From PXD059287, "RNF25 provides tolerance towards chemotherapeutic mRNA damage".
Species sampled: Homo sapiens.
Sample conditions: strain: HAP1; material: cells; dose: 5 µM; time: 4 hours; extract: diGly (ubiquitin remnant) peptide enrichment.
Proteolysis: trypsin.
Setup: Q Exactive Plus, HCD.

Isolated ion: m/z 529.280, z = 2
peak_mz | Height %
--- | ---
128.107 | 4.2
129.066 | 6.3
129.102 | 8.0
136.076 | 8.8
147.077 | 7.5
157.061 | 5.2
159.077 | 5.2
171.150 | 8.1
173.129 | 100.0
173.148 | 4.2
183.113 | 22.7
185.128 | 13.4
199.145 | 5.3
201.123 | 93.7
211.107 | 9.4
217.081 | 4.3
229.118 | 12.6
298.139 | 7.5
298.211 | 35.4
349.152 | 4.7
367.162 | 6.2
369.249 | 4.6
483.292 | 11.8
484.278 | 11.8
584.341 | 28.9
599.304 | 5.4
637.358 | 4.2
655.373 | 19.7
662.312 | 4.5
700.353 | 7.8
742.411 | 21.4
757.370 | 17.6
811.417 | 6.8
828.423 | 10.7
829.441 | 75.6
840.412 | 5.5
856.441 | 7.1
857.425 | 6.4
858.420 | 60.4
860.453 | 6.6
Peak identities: y1 (185.128), y2 (298.211), y3 (369.249), y4 (483.292), y5 (584.341), y6 (655.373), y7 (742.411), y8 (829.441), b2 (229.118), b2-H2O (211.107), b3-H2O (298.139), a2 (201.123), internal SA (159.077)
Sequence: EVSSATNALR[Label:13C(6)15N(4)]
Reliability: high, 99%
Formula: C36[13C]6H74N10[15N]4O17
Calculated mass: 1056.5439 Da
Explained intensity: 49%
Cleavages seen: 8 of 9
From protein: U1 small nuclear ribonucleoprotein A (SNRPA, P09012)
Protein positions: 61-70
Species: Homo sapiens
Measured neutral mass: 1056.545 Da
Residues whose order the peaks leave open: E1-V2